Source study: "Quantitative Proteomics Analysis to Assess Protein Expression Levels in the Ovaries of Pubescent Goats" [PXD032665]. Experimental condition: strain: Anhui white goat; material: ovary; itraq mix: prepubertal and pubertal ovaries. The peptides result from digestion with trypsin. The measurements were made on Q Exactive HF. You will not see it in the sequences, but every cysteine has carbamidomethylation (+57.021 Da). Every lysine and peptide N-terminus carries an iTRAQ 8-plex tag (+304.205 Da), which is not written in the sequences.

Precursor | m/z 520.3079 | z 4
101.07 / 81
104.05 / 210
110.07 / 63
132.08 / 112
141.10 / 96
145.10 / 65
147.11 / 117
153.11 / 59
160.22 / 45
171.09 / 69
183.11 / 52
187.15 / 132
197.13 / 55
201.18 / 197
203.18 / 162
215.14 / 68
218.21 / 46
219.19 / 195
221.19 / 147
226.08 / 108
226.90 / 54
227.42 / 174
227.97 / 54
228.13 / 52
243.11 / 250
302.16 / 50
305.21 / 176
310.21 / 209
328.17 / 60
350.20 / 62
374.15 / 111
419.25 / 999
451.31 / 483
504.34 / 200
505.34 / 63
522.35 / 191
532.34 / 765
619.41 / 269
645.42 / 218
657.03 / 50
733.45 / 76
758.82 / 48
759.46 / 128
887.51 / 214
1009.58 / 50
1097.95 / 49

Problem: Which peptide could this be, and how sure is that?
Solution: {"NLINQMLTINPAK": "secure, 99%"}

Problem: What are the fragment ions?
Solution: b1 (419.25), b2 (532.34), y1 (451.31), y3 (619.41), internal NQ (243.11), b3 (645.42), b5 (887.51), immonium M (104.05), y3 2+ (310.21), a2 (504.34), y2 (522.35), tag ion (305.21), internal LT-CO (187.15), b4 (759.46), internal NQM (374.15), immonium Q (101.07), y4 (733.45), internal LT (215.14), y2-NH3 (505.34), internal LT-H2O (197.13), internal IN (228.13)

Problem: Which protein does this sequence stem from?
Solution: Protein kinase domain-containing protein (A0A8C2NFN2), residues 261 to 273 (not unique: other genes encoding it, 17).

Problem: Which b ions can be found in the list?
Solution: b1, b2, b3, b4 and b5.